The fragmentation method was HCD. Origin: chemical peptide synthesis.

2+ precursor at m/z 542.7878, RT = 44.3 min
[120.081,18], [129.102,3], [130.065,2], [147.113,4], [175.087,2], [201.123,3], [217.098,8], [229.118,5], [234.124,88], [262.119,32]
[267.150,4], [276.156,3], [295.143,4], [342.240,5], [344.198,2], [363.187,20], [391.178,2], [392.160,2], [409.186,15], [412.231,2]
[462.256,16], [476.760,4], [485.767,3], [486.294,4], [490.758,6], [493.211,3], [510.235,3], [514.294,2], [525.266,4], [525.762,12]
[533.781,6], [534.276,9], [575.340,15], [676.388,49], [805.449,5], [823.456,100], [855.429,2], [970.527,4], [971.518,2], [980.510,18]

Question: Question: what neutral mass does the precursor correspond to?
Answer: First m/z − 1.00728, then × 2: 1083.561 Da.

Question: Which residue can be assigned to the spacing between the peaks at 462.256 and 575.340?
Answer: A residue mass of 113.084, that of leucine or isoleucine (L/I), matches the observed gap of 113.084.

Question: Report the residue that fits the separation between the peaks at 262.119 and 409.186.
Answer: Measured gap 147.067 versus residue mass 147.068: a match to phenylalanine (F).

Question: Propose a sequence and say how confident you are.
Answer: NFFTLVSEK
Chance of being right: 99%
Not ruled out: none in contention

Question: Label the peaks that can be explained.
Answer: 120.081: immonium F; 129.102: y1-H2O; 147.113: y1; 234.124: a2; 262.119: b2; 267.150: FF-CO internal; 276.156: y2; 295.143: FF internal; 363.187: y3; 391.178: b3-H2O; 392.160: b3-NH3; 409.186: b3; 412.231: y7++; 462.256: y4; 476.760: y8-H2O++; 485.767: y8++; 493.211: b4-NH3; 510.235: b4; 533.781: precursor-H2O++; 534.276: precursor-NH3++; 575.340: y5; 676.388: y6; 805.449: y7-H2O; 823.456: y7; 970.527: y8

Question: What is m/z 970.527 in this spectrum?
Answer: For m/z 970.527, the assignment is y8: the last 8 residues (FFTLVSEK), charge 1+.

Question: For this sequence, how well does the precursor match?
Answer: The theoretical value, m/z 542.7873, yields a relative error of +0.9 ppm.

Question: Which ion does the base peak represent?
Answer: m/z 823.456 is due to y7, that is, the last 7 residues (FTLVSEK), charge 1+.

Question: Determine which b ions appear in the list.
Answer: b2, b3 and b4.